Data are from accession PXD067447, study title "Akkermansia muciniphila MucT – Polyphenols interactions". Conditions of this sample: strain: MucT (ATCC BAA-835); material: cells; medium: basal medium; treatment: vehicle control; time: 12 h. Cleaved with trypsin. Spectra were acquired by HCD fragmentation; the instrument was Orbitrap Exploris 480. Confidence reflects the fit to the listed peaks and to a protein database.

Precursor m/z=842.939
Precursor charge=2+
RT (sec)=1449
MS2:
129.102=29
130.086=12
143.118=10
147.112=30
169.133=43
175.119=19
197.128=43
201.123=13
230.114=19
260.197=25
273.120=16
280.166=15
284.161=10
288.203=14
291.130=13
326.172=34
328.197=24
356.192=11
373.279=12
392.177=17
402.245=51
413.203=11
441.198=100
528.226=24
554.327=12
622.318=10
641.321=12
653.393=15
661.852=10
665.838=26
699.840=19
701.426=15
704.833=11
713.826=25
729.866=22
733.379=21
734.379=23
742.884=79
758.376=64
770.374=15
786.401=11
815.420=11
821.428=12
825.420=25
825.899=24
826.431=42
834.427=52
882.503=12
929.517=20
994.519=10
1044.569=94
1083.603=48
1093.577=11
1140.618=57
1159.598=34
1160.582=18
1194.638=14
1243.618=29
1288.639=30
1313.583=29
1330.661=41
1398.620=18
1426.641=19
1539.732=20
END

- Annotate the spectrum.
  - y3 +QGS, 291.130
- y4 +T, 392.177
- y7 +NKV, 733.379
- y10 +PTL, 1044.569
- y11 +D, 1159.598
- y12 +E, 1288.639
- y14^2 +PV, 742.884
- y15^2 +S, 786.401
- b2 +IS, 201.123
- b11, 1194.638
- y3-H2O, 273.120
- b3-H2O, 280.166
- prec-NH3^2, 834.427
- SPV internal, 284.161
- PVE internal, 326.172
- SPVE internal, 413.203
- PVED internal, 441.198
- PTLNK internal, 554.327

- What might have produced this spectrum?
  ISPVEDPTLNKVTQGS (prob. 98%)

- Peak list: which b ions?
  b2 and b11.

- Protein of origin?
  Prepilin-type N-terminal cleavage/methylation domain-containing protein (Amuc_0563, B2UPC3), residues 212 to 227.